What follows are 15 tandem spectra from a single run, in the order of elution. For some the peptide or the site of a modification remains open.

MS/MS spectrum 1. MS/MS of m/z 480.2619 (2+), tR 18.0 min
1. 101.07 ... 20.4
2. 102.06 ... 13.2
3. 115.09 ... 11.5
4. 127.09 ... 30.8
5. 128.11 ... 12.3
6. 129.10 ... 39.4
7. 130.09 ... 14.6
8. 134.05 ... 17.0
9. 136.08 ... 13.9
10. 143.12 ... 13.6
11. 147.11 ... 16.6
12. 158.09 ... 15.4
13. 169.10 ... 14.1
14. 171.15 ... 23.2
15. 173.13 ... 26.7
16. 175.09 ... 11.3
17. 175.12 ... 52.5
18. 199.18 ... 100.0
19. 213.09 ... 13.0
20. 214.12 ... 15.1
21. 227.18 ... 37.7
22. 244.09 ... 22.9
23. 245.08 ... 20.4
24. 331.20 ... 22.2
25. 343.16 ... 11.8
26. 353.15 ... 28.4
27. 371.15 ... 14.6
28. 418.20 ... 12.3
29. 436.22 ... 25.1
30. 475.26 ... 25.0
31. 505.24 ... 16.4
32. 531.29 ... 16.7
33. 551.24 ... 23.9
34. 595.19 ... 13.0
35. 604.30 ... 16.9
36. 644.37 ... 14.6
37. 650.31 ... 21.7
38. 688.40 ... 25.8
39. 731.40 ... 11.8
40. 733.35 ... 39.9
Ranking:
#1 ESVIATPSR, low
Fragment ions: [(102.06, "a_1"), (158.09, "y_1-NH3"), (175.12, "y_1"), (531.29, "y_5"), (644.37, "y_6")]

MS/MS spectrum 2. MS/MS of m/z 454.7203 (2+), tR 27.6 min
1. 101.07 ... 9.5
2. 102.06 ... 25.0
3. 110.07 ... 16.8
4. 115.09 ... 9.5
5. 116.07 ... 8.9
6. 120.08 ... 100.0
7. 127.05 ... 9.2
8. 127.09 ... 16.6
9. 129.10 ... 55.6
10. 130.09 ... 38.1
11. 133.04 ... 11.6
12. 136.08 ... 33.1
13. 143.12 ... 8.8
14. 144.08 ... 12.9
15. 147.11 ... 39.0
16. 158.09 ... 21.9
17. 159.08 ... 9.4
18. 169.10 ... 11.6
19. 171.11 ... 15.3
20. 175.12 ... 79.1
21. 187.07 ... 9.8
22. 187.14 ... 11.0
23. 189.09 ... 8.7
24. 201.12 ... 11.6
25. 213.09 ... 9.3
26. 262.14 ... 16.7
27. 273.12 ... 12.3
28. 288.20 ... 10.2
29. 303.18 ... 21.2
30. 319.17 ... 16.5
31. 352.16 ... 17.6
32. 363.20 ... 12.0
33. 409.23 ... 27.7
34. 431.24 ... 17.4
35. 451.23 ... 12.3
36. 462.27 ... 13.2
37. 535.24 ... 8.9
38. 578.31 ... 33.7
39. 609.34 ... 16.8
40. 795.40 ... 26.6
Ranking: no peptide assigned

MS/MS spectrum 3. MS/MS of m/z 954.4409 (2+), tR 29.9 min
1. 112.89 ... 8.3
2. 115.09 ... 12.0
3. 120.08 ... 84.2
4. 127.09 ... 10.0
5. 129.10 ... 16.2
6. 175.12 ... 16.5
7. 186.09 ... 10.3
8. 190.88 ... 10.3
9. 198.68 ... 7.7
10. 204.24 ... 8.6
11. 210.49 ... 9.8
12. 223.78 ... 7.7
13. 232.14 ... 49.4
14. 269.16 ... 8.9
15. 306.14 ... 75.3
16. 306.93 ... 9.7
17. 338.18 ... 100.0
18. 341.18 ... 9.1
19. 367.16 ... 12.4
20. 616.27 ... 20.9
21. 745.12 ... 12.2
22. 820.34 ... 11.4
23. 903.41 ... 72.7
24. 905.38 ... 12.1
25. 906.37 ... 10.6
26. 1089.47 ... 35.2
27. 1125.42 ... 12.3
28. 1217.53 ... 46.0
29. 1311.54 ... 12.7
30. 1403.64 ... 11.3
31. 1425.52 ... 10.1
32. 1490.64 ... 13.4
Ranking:
#1 SAFLSGQGAGEPQTTEDGR, high
Cleavages seen: 6 of 18
Fragment ions: [(120.08, "Imm-F"), (175.12, "y_1"), (186.09, "internal GQ"), (232.14, "y_2"), (306.14, "b_3"), (903.41, "y_8"), (1089.47, "y_10"), (1217.53, "y_12")]

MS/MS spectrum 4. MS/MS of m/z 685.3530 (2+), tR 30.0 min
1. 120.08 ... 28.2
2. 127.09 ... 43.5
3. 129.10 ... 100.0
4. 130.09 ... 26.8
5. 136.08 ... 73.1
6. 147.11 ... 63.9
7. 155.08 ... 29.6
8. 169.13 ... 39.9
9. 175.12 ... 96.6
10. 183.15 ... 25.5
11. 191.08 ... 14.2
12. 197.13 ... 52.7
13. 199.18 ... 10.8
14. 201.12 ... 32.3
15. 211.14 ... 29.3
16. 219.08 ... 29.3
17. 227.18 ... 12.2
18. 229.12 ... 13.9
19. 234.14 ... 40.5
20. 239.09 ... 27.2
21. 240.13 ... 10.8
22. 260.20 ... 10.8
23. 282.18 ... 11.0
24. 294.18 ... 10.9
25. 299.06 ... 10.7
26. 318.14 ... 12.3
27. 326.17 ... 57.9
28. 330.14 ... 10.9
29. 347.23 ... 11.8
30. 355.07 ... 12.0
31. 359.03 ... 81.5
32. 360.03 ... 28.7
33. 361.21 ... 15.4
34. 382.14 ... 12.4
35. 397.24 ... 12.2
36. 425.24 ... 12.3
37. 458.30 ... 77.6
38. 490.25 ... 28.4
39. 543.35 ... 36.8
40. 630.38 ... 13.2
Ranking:
#1 GPNNEDLSPVISK, high
Cleavages seen: 6 of 12
Fragment ions: [(127.09, "a_2"), (129.10, "y_1-H2O"), (130.09, "y_1-NH3"), (147.11, "y_1"), (155.08, "b_2"), (234.14, "y_2"), (347.23, "y_3"), (397.24, "internal LSPV"), (543.35, "y_5"), (630.38, "y_6")]

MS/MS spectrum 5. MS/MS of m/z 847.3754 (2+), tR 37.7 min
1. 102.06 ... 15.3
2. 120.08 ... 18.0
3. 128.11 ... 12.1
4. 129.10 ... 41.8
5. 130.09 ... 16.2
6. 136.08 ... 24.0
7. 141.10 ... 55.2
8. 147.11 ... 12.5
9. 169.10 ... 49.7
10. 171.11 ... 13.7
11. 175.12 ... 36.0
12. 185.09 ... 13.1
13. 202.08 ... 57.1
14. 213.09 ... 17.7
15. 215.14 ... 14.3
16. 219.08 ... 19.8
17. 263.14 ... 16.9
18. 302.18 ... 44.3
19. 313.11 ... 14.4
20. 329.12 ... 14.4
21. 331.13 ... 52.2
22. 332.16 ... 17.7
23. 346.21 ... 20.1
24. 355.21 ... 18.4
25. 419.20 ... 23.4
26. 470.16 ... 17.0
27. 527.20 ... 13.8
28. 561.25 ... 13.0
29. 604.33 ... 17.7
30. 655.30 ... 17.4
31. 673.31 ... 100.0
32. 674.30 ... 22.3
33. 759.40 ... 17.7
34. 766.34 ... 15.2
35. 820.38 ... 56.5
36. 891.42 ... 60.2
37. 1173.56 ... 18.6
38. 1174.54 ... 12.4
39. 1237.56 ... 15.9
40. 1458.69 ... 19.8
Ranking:
#1 NSEVNC[Carbamidomethyl]VAFPDDGAAK, high
Cleavages seen: 7 of 15
Fragment ions: [(102.06, "Imm-E"), (120.08, "Imm-F"), (129.10, "y_1-H2O"), (130.09, "y_1-NH3"), (147.11, "y_1"), (171.11, "internal VA"), (185.09, "internal PD-CO"), (202.08, "b_2"), (213.09, "internal PD"), (313.11, "b_3-H2O"), (331.13, "b_3"), (346.21, "y_4"), (527.20, "b_5-NH3"), (655.30, "y_7-H2O"), (673.31, "y_7"), (820.38, "y_8"), (891.42, "y_9")]

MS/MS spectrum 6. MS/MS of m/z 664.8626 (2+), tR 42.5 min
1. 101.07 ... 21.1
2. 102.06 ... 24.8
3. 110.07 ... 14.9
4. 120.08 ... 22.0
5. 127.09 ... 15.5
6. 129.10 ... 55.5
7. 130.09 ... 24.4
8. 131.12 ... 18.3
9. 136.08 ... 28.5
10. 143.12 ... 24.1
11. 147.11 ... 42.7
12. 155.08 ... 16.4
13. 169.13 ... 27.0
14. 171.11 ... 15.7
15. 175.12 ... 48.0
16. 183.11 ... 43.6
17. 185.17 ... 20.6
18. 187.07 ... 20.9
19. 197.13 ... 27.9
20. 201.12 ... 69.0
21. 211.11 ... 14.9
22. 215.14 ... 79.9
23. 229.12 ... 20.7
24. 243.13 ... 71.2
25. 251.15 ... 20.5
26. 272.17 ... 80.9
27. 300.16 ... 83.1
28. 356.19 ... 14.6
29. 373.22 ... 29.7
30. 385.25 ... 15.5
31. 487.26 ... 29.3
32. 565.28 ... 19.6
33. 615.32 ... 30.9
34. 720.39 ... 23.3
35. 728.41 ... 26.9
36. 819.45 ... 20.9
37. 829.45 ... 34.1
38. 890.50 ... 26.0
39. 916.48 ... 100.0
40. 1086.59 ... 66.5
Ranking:
#1 NAGPVAVTIETTR, low
#2 EVEQAVIHLYK, very low
Another sequence also explains some of the peaks.
Fragment ions (first sequence): [(102.06, "Imm-E"), (175.12, "y_1"), (720.39, "y_6"), (819.45, "y_7"), (890.50, "y_8"), (1086.59, "y_10")]

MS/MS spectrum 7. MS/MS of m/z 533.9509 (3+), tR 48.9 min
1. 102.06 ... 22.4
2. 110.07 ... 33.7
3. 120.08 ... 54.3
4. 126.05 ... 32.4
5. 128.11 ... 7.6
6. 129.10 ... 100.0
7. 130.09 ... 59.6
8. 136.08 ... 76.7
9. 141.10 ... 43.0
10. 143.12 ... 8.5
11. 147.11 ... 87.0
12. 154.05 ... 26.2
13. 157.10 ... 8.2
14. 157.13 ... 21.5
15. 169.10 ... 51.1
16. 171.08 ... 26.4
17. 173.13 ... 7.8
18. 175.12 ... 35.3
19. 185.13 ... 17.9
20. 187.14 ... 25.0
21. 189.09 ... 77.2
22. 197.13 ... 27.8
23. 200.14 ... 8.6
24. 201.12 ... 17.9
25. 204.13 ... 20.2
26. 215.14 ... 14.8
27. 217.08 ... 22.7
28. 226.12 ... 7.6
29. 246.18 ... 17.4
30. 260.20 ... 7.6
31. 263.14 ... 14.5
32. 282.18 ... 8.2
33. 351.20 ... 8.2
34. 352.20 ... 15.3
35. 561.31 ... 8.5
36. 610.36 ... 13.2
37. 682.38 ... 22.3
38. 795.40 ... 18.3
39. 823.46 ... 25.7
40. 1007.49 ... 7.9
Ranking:
#1 SEPAIAAHYDSVLVK, high
Cleavages seen: 4 of 14
Fragment ions: [(102.06, "Imm-E"), (110.07, "Imm-H"), (129.10, "y_1-H2O"), (130.09, "y_1-NH3"), (136.08, "Imm-Y"), (147.11, "y_1"), (189.09, "a_2"), (217.08, "b_2"), (246.18, "y_2"), (282.18, "internal PAI"), (561.31, "internal PAIAAH"), (823.46, "y_7")]

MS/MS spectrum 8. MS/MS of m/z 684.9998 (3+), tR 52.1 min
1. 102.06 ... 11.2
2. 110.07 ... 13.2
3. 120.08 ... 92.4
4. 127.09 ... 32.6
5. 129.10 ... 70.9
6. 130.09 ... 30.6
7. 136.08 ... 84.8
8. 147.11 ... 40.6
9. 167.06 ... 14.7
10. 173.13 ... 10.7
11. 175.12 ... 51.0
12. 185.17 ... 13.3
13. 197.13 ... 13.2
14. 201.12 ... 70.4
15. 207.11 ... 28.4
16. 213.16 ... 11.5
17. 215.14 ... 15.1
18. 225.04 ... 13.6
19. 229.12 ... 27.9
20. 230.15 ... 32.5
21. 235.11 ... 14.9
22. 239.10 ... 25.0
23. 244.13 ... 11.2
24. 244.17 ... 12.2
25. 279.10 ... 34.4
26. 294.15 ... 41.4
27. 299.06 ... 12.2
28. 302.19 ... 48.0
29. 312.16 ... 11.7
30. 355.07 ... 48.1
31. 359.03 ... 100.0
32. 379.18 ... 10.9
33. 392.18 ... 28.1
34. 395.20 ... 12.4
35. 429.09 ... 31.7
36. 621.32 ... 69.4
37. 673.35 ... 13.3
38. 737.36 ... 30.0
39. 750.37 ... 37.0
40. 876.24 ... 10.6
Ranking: none found

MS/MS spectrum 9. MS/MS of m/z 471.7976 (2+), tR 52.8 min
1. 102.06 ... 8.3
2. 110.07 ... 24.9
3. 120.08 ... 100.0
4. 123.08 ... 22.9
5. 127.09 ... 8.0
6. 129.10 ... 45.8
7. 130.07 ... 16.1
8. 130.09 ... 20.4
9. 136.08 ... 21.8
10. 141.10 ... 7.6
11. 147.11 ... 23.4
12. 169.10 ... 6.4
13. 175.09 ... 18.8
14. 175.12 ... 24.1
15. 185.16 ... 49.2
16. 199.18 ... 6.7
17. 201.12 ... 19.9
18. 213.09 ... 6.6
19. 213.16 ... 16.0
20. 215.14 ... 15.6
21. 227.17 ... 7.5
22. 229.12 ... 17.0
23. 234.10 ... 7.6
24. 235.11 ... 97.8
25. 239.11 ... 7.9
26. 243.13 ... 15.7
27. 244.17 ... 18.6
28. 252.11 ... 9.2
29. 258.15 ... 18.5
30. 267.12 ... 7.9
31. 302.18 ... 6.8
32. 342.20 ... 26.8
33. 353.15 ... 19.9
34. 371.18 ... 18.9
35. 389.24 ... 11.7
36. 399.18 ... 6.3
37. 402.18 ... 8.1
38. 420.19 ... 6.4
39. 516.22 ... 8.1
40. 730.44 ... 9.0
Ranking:
#1 VLEVLIEK, low
Fragment ions: [(102.06, "Imm-E"), (129.10, "y_1-H2O"), (130.09, "y_1-NH3"), (147.11, "y_1"), (185.16, "a_2"), (213.16, "b_2"), (258.15, "y_2-H2O"), (342.20, "b_3"), (389.24, "y_3"), (730.44, "y_6")]

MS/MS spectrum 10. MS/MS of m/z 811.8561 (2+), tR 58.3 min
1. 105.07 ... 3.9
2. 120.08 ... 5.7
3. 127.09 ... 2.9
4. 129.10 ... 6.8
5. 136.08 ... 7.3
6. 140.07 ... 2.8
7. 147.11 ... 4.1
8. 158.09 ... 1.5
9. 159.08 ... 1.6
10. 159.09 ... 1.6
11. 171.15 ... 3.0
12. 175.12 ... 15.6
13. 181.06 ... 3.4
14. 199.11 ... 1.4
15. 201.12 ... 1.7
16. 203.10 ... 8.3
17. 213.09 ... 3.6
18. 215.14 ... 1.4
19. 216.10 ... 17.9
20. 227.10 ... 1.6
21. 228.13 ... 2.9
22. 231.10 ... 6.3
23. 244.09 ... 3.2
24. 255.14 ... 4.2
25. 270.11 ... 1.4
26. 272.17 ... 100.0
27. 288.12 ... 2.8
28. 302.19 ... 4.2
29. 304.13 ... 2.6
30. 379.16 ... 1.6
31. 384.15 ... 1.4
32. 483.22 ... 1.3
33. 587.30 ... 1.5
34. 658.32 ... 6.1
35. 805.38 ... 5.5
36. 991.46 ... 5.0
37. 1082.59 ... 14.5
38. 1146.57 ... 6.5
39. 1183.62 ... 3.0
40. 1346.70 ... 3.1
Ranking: none found

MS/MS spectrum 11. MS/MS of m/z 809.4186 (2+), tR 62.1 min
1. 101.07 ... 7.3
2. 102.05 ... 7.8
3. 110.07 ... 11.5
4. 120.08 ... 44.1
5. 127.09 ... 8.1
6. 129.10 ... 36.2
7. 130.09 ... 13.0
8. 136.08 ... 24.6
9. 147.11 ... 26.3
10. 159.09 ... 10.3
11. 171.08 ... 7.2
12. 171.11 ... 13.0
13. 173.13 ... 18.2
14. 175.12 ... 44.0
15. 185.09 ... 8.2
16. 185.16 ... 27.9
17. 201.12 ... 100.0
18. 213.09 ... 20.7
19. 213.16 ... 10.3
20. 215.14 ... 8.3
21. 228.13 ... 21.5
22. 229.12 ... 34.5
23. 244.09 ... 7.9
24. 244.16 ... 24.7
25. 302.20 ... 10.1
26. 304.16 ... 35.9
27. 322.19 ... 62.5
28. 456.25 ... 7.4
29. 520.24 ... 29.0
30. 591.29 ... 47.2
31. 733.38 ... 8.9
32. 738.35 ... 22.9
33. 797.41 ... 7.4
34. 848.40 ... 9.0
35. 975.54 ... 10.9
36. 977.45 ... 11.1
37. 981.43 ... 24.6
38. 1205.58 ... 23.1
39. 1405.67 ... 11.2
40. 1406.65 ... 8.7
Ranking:
#1 IVSLDLEDQTSIER, high
Cleavages seen: 7 of 13
Fragment ions: [(101.07, "Imm-Q"), (102.05, "Imm-E"), (175.12, "y_1"), (185.16, "a_2"), (213.16, "b_2"), (304.16, "y_2"), (733.38, "y_6"), (848.40, "y_7"), (977.45, "y_8"), (1205.58, "y_10"), (1405.67, "y_12")]

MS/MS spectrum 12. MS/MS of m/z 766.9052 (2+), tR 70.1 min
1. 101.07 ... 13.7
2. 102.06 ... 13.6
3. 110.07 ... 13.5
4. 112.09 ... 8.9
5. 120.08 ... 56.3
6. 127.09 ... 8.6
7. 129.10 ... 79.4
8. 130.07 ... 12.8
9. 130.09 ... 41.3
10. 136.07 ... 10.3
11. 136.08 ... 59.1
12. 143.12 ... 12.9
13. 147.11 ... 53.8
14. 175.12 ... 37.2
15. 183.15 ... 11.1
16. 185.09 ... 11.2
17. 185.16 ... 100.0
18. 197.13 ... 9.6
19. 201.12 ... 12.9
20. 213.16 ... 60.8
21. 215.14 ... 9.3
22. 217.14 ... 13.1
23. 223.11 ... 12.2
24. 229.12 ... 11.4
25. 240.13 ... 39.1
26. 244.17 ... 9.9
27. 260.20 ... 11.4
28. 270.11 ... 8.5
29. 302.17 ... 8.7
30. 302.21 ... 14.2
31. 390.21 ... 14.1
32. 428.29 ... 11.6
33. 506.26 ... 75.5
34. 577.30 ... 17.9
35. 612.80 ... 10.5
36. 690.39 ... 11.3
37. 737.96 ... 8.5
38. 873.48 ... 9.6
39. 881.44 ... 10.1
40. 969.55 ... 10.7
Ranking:
#1 VIEASPM[Oxidation]VLAPFDK, moderate
Fragment ions: [(102.06, "Imm-E"), (120.08, "Imm-F"), (129.10, "y_1-H2O"), (130.09, "y_1-NH3"), (147.11, "y_1"), (185.09, "internal SP"), (185.16, "a_2"), (213.16, "b_2"), (506.26, "y_4"), (577.30, "y_5"), (690.39, "y_6")]

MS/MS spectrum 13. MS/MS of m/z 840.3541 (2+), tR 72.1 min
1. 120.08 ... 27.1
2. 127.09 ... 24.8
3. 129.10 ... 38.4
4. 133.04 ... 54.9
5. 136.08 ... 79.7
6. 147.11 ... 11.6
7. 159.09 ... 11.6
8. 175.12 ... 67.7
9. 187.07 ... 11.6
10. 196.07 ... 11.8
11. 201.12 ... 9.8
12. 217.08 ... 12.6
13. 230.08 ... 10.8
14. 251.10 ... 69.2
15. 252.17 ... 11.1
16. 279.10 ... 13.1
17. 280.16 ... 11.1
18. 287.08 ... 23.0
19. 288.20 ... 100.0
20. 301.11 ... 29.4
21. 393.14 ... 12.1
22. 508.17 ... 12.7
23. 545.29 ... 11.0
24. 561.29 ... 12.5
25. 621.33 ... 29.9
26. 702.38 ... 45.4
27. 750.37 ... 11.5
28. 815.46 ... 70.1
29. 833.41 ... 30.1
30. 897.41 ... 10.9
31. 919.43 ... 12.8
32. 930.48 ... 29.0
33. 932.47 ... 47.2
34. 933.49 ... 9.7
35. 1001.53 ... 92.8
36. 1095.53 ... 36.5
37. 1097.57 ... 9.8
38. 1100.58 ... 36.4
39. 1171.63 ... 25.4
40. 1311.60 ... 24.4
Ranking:
#1 GSC[Carbamidomethyl]SEYVM[Oxidation]EAFDLR, moderate
Fragment ions: [(120.08, "Imm-F"), (133.04, "Imm-C(cam)"), (136.08, "Imm-Y"), (175.12, "y_1"), (287.08, "b_3-H2O"), (288.20, "y_2"), (621.33, "y_5"), (750.37, "y_6"), (833.41, "y_7-CH4SO"), (897.41, "y_7")]

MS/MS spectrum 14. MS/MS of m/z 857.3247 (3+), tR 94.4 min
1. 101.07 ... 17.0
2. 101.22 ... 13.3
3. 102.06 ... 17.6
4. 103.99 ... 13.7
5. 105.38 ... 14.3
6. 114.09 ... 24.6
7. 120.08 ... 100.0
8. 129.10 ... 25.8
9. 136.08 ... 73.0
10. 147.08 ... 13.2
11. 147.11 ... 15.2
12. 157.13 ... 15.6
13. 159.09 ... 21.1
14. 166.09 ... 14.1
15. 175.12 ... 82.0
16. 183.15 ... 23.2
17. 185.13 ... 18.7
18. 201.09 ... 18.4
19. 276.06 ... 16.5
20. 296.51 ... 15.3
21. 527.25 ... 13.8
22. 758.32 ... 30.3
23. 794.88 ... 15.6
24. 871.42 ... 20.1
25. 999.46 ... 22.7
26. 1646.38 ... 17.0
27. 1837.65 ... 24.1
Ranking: none found

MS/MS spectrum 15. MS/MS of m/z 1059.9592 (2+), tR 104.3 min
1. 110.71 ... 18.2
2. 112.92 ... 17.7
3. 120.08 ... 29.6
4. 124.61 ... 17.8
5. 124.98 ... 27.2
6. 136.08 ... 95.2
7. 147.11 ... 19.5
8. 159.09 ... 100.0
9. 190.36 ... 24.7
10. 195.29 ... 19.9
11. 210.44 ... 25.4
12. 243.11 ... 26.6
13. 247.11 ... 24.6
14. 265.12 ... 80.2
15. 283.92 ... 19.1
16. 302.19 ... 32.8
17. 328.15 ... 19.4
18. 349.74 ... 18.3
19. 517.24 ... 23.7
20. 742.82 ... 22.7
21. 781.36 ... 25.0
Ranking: none found

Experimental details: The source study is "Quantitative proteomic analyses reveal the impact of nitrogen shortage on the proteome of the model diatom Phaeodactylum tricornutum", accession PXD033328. The sample is from Phaeodactylum tricornutum. Recorded for this sample: strain: Pt1 CCMP2561; material: cells; time: 7 days. The protease used was trypsin. Mass spectrometer: Q Exactive HF. Fragmentation method: HCD.